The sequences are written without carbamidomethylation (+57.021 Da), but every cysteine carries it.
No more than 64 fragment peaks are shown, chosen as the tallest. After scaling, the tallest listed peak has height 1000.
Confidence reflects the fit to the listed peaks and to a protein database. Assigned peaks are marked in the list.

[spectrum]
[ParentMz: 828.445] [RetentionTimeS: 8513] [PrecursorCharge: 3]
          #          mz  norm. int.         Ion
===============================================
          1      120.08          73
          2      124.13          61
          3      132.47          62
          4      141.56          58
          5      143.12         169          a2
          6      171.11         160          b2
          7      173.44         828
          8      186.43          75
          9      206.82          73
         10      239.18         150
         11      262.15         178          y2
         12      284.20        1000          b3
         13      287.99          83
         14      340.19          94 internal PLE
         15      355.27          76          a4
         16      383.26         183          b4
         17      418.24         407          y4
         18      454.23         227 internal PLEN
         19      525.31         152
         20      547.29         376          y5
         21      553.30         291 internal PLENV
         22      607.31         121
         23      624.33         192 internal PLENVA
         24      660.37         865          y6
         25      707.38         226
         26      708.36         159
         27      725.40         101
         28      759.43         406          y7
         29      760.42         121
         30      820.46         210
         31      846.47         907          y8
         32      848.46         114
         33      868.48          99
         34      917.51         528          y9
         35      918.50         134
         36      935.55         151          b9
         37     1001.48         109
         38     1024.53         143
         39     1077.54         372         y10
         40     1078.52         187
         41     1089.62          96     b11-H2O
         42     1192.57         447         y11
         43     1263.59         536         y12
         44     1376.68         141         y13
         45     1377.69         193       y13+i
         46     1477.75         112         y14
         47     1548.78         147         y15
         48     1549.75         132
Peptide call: GLIVPLENVATIADCASVIEGVSR
ID confidence: 0.99
PTMs: only the fixed ones
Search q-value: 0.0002
Organism: Mus musculus
Measured neutral mass: 2482.313 Da
Residues whose order the peaks leave open: G1-L2, P5-V9, G21-V22, S23-R24

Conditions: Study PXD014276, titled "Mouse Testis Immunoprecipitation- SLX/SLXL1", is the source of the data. The sample was obtained from Mus musculus. Proteolytic enzyme: trypsin. The peptide ions were fragmented by HCD.